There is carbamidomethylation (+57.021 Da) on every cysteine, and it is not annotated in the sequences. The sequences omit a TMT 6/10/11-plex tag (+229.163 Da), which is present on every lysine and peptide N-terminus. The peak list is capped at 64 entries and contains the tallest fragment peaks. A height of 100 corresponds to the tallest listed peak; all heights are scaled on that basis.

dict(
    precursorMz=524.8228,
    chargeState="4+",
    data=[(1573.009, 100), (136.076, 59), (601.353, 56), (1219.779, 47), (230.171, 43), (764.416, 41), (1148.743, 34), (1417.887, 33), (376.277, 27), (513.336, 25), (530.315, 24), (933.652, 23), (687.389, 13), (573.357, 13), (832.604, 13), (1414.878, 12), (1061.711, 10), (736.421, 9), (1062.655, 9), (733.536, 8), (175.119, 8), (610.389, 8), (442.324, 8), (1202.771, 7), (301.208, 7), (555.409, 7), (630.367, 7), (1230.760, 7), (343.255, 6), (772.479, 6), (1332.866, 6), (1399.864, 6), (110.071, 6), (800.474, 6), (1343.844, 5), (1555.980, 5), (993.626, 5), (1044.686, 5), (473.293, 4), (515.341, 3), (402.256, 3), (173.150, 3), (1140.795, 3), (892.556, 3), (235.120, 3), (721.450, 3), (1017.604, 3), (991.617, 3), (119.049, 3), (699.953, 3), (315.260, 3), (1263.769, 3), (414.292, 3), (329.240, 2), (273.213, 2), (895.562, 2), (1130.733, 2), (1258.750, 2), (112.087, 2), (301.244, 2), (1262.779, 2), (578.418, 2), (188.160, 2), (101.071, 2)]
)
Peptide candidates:
1. ATAGAYIASQTVKK | 99%
Mods: only the fixed ones
Chemical formula: C86[13C]12H165N20[15N]3O26
Precursor error: +0.5 ppm
Intensity explained: 57%
Backbone bonds with an ion: 13 of 13
Protein: Proteasome subunit beta type-5 (PSMB5, P28074)
Residues: 79-92
Neutral mass: 2095.262 Da
Residues whose order the peaks leave open: none
Interpreted peaks: imm Y 136.076; b5 601.353; y7 1219.779; tag ion 230.171; b6 764.416; y6 1148.743; y1 376.277; b4 530.315; y4 933.652; a5 573.357; y3 832.604; y5 1061.711; a6 736.421; y2 733.536; y7++ 610.389; b1 301.208; y8 1332.866; y5-NH3 1044.686; b3 473.293; b2 402.256; a1 273.213; y6-H2O 1130.733; imm Q 101.071

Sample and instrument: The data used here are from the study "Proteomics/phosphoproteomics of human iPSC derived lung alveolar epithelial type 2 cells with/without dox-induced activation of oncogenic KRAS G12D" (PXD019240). In terms of species, the sample is from Homo sapiens. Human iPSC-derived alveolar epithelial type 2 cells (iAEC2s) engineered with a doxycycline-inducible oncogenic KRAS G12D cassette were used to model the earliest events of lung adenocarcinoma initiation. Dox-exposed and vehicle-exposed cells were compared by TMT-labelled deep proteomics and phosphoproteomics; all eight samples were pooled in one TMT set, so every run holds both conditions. Recorded for this sample: strain: iPSC line with NKX2-1 GFP and SFTPC tdTomato reporters; material: iPSC-derived alveolar epithelial type 2 cells; genotype: doxycycline-inducible KRAS G12D in AAVS1; extract: whole proteome; tmt mix: doxycycline vs vehicle. Digestion was done with trypsin. Source instrument: Q Exactive HF-X. Processing: isotope clusters collapsed and converted to charge 1; other peaks left as measured.